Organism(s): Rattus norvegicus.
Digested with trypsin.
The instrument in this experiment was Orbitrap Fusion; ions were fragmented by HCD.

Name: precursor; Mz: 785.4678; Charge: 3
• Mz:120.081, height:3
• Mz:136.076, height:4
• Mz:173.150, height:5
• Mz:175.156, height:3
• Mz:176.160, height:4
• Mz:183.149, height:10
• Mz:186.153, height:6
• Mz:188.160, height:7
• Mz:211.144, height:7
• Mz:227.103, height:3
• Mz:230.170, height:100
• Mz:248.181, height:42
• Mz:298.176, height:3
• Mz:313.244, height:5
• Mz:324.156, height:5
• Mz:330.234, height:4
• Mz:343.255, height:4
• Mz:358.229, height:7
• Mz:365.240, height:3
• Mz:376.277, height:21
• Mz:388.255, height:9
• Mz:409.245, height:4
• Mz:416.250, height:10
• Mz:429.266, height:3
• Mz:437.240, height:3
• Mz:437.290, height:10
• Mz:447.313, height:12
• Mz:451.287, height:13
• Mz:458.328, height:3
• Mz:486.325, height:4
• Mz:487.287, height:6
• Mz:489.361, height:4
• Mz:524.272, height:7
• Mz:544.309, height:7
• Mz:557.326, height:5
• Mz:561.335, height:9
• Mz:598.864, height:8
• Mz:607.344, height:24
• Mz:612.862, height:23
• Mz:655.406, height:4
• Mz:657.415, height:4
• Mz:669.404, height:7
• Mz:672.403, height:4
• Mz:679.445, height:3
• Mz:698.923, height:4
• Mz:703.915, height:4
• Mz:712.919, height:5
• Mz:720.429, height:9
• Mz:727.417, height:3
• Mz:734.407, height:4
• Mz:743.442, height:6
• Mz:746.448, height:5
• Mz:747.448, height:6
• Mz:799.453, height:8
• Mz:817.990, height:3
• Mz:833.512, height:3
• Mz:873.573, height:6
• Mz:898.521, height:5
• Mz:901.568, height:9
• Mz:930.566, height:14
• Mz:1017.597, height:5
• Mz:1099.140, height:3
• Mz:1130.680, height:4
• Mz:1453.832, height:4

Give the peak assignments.
230.170 = cleaved tag; 298.176 = int. LSP; 324.156 = int. PPE; 376.277 = y1; 388.255 = a1; 416.250 = b1; 437.240 = int. PPEL; 447.313 = y2; 451.287 = b4(2+); 486.325 = int. AGK(+229.16); 487.287 = b2; 524.272 = int. PPELS; 544.309 = b3; 557.326 = y8-NH3(2+); 607.344 = y3; 612.862 = b7(2+); 669.404 = b8(2+); 703.915 = b9-H2O(2+); 712.919 = b9(2+); 720.429 = y4; 727.417 = y11(2+); 817.990 = b11(2+); 833.512 = y5; 873.573 = a4; 901.568 = b4; 930.566 = y6; 1017.597 = y7; 1130.680 = y8; 1453.832 = y11

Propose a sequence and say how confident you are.
1. (+229.16)-WAGK(+229.16)PPELSPLIC(+57.02)AK(+229.16)	almost certain, 99%